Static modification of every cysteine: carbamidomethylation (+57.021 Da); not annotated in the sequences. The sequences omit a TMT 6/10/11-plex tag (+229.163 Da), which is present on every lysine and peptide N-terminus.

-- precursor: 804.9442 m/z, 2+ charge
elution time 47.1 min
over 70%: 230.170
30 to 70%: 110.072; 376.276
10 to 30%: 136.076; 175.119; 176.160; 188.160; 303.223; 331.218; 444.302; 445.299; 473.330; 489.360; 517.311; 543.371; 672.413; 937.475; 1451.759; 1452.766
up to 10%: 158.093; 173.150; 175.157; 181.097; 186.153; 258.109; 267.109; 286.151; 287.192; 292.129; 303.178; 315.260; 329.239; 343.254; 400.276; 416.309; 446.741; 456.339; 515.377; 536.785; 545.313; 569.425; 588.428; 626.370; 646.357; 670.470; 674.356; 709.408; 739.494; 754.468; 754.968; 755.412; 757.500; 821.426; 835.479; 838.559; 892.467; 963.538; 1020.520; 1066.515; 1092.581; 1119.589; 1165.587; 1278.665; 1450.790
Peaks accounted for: 175.119 is y1, 303.178 is y3, 517.311 is y5, 646.357 is y6, 937.475 is y8, 1066.515 is y9, 1165.587 is y10, 1278.665 is y11, 331.218 is b1, 444.302 is b2, 543.371 is b3, 672.413 is b4, 835.479 is b5, 963.538 is b6, 1092.581 is b7, 158.093 is y1-NH3, 286.151 is y3-NH3, 303.223 is a1, 416.309 is a2, 515.377 is a3, 136.076 is imm Y, 230.170 is tag ion
Proposed sequence: TLVEYQELTGAR (99%)
Mods: only the fixed ones
Formula: C68[13C]4H118N17[15N]O23
Calculated mass: 1607.8722 Da
Bond coverage: 9 of 11
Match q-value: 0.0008
Precursor neutral mass: 1607.874 Da
Residues the ladder does not order: L8-T9, G10-A11

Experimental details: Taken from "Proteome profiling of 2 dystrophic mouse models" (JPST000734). Source species: Mus musculus. Digestion of the proteins employed trypsin. Acquired on Q Exactive with HCD.